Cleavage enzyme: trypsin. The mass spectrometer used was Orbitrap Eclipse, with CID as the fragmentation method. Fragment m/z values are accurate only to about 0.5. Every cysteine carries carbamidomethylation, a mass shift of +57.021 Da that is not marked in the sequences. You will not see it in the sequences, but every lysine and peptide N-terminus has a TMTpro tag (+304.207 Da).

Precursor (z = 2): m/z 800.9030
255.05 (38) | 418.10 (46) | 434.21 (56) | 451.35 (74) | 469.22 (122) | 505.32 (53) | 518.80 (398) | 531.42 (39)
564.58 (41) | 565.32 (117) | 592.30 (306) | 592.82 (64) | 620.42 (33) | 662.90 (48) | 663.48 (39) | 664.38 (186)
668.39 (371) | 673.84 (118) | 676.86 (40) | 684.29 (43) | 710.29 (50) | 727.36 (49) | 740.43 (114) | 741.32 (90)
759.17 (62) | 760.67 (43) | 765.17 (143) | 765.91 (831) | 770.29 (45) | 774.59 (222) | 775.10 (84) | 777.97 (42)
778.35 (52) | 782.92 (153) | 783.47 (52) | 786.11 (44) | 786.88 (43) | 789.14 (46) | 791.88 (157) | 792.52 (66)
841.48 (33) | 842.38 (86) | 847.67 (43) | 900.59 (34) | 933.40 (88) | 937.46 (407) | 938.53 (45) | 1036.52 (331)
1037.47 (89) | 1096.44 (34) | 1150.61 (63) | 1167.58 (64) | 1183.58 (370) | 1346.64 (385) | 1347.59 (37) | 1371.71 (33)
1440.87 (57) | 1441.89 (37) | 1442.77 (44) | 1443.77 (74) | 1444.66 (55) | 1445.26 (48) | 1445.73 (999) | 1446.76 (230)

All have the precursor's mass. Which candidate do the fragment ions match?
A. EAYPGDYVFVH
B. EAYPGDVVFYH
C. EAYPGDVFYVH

C, which is EAYPGDVFYVH.

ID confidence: 0.99
Interpreted peaks:
y2 255.05
y3 418.10
y4 565.32
y5 664.38
y8 933.40
y9 1096.44
y10 1167.58
b1 434.21
b2 505.32
b3 668.39
b6 937.46
b7 1036.52
b8 1183.58
b9 1346.64
b10 1445.73
parent-H2O++ 791.88
b6 isotope 938.53
b7 isotope 1037.47
b9 isotope 1347.59
b10 isotope 1446.76